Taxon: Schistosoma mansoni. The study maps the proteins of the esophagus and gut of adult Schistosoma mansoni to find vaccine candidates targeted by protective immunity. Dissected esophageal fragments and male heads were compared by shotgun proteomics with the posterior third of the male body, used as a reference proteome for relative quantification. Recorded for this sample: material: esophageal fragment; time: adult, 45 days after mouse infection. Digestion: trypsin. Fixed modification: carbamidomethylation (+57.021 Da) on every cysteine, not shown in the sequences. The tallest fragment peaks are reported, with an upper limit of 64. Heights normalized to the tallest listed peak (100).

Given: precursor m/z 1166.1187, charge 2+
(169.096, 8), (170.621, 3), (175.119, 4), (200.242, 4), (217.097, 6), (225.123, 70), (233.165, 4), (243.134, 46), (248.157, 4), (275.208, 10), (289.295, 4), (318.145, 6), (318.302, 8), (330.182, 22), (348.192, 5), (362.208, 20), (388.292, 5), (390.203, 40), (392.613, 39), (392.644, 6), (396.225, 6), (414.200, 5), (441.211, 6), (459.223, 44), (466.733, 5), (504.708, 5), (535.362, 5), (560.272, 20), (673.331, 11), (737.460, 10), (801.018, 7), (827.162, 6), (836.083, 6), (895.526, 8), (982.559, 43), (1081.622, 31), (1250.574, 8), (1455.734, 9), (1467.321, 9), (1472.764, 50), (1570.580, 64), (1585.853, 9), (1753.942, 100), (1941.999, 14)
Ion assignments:
275.208 y2 +KK
388.292 y3 +I
535.362 y4 +F
737.460 y6 +TT
895.526 y8 +SA
982.559 y9 +S
1081.622 y10 +V
1472.764 y13 +NNY
1585.853 y14 +L
1753.942 y16 +PA
243.134 b2 +(ac)-SL
390.203 b3 +F
1455.734 y13-NH3
225.123 b2-H2O
459.223 b4-H2O
560.272 b5-H2O
362.208 a3
169.096 internal PA
330.182 internal LFS-H2O
348.192 internal LFS
396.225 internal PALN
673.331 internal PALNNY
Proposed sequence: (ac)-SLFSTPALNNYVSSATTFIKK
Chance of being right: 0.99
Competing matches: none in contention
Elemental formula: C107H167N25O33 | Calculated monoisotopic mass: 2330.2158 Da | Intensity explained: 72% | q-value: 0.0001 | Measured neutral mass: 2330.223 Da | Order taken from the database: S1-L2, S4-T5, P6-A7, N9-Y11, S14-A15